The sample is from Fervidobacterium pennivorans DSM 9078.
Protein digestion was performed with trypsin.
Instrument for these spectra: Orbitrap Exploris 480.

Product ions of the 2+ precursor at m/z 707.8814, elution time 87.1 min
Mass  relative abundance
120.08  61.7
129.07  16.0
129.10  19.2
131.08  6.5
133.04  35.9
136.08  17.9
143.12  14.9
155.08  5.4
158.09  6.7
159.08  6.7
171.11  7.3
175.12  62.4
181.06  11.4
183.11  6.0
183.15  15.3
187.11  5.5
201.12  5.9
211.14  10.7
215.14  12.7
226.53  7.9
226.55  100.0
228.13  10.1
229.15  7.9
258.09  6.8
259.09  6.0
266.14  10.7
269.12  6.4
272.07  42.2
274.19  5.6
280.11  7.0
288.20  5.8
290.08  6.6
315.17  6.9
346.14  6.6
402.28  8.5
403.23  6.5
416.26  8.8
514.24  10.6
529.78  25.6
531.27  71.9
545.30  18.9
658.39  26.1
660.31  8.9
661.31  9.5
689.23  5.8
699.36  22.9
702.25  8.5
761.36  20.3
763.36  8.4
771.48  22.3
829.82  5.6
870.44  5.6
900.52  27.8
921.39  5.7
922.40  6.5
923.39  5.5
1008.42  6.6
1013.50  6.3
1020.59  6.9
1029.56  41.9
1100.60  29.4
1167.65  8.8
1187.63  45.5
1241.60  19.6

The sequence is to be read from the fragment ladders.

Given a precursor m/z of 707.8814 and a charge of 2+, the neutral mass equals 1413.748 Da.

For the y series, read from the C-terminus and start from water plus a proton (19.018):
y1 175.12: +156.10 = R
y2 288.20: +113.08 = L/I
y3 416.26: +128.06 = Q
y4 545.30: +129.04 = E
y5 658.39: +113.09 = L/I
y6 771.48: +113.09 = L/I
y7 900.52: +129.04 = E
y8 1029.56: +129.04 = E
y9 1100.60: +71.04 = A
y10 1187.63: +87.03 = S
The whole peptide (MH+) lies 227.13 above the last y ion, matching maybe A + R, or L/I + N, or Q + V; order not shown

b ions, from the N-terminus, starting at a proton (1.007):
b? 129.07: +128.06 = maybe Q, or A + G; order not shown
b? 228.13: +99.06 = V
b? 315.17: +87.04 = S

Reading, N- to C-terminus: [128.06 Da]VSAEELLEQLR (unresolved stretches are given as masses). Mass does not tell L from I, so L stands for either.

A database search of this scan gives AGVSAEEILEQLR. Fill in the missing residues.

128.06 Da is AG, whose residues add up to 128.059.
The peptide's calculated mass is 1413.746 Da.

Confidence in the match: almost certain, 99%
What each peak is: {"b2": 129.07, "y1-NH3": 158.09, "y1": 175.12, "b3": 228.13, "y2": 288.20, "b4": 315.17, "y3": 416.26, "y4": 545.30, "y5": 658.39, "y6": 771.48, "y7": 900.52, "y8": 1029.56, "y9": 1100.60, "y10": 1187.63}